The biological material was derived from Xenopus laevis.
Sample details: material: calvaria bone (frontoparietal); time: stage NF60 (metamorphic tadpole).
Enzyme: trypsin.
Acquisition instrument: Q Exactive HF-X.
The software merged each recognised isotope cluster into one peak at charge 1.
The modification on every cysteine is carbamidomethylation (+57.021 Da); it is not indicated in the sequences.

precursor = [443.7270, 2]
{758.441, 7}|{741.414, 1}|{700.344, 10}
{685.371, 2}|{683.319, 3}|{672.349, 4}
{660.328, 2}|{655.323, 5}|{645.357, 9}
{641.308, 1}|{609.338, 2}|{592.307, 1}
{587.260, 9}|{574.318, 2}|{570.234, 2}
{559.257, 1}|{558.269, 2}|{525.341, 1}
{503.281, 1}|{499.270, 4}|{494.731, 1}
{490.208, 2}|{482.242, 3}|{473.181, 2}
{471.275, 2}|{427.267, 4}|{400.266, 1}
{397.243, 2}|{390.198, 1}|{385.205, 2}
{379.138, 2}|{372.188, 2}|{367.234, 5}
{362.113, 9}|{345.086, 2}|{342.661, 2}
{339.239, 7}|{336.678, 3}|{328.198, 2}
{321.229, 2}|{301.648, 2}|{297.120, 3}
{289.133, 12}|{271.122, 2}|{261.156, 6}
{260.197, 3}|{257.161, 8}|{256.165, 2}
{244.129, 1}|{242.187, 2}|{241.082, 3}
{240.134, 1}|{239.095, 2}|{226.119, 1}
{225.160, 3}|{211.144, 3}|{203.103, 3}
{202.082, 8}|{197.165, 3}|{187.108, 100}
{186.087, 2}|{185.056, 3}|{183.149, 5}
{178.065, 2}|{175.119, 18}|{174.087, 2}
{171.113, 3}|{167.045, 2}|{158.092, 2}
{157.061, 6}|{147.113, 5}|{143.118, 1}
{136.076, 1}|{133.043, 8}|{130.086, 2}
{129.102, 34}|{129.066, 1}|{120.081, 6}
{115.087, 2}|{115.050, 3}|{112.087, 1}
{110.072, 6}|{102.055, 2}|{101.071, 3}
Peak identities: 187.108 -> y2 | 700.344 -> b6 | 587.260 -> b5 | 362.113 -> b3 | 133.043 -> immonium C(cam) | 202.082 -> b2 | 339.239 -> KPI internal | 499.270 -> CKPI internal | 672.349 -> a6 | 683.319 -> b6-17 | 185.056 -> b2-17 | 570.234 -> b5-17 | 490.208 -> b4 | 473.181 -> b4-17 | 397.243 -> y4 | 685.371 -> y6 | 345.086 -> b3-17 | 174.087 -> a2 | 525.341 -> y5 | 390.198 -> b7-18^2
Top hit: SNCKPIPA
Confidence in the match: 0.98
Mods: only the fixed ones; Theoretical neutral mass: 885.4378 Da; Share of listed intensity explained: 44%; Peptide ends: one end was not made by the enzyme; Stretches of unproven order: S1-N2, P7-A8